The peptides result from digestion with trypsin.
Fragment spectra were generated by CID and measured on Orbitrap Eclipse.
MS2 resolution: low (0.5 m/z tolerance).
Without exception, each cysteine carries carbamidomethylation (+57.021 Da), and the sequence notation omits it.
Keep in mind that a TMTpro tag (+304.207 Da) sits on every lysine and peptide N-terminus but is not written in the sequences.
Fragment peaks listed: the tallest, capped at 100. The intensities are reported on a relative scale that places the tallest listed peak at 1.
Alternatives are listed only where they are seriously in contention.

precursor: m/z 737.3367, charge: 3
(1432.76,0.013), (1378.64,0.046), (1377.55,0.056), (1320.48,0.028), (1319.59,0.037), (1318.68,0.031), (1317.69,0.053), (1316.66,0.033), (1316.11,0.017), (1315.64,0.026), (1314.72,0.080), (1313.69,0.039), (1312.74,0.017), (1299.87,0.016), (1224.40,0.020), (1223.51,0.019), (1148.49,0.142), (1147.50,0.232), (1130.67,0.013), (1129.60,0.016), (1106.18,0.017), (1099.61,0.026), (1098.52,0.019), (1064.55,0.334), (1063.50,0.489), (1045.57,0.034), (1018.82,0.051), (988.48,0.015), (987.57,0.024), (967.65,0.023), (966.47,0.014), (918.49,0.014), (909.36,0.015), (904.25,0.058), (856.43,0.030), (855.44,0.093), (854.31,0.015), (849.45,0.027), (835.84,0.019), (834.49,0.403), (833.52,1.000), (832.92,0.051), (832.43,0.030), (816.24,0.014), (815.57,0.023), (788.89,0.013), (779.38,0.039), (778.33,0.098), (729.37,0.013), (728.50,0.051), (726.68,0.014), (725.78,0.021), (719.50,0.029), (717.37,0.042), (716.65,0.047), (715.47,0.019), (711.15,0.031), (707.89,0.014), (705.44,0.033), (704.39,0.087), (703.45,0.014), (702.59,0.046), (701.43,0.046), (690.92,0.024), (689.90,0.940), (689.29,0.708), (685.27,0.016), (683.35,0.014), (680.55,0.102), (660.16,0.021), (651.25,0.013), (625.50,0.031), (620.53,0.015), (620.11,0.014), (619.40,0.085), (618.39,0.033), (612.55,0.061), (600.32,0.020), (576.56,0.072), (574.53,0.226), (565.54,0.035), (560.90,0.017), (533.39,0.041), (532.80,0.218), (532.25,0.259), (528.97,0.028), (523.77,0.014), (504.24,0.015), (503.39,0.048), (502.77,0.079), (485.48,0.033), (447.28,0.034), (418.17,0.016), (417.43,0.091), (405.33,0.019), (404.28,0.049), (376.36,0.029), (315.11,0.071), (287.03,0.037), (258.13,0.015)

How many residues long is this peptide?
17 residues.

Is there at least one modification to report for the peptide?
None.

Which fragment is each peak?
mz,ion
376.36,b1
404.28,y3
405.33,y3 isotope
417.43,b5 2+
447.28,b2
503.39,y4
504.24,y4 isotope
532.25,y9 2+
574.53,b8 2+
618.39,y5
680.55,y12-H2O 2+
689.29,y12 2+
704.39,b4
705.44,b4 isotope
778.33,y6
779.38,y6 isotope
833.52,b5
834.49,b5 isotope
987.57,b7
988.48,b7 isotope
1063.50,y9
1064.55,y9 isotope
1147.50,b8
1148.49,b8 isotope
1223.51,y10
1377.55,y12
1378.64,y12 isotope

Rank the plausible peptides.
AAEQEPGCPGMCDVQTR, 0.99

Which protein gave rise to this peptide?
Cyclic nucleotide gated channel beta 1 (Cngb1, Q91WA8), residues 303 to 319.

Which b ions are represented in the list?
b1, b2, b4, b5, b7 and b8.

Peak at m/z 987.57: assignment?
The signal at m/z 987.57 is annotated b7: the first 7 residues (AAEQEPG), charge 1+.